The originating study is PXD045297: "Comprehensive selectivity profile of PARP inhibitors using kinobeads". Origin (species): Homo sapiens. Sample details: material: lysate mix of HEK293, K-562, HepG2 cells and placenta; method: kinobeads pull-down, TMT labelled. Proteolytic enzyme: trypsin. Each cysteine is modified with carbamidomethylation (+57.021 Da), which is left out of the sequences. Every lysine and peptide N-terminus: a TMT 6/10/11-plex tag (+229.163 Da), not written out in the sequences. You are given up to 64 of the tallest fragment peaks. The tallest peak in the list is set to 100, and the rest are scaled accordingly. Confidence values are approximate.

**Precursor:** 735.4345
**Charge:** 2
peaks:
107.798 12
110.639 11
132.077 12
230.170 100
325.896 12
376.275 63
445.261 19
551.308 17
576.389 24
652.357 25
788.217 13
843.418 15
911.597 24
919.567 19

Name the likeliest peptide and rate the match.
TGYTLESLK
ID confidence: high, 99%

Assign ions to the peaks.
376.275: y1
576.389: y3
919.567: y6
551.308: b3
652.357: b4
230.170: whole tag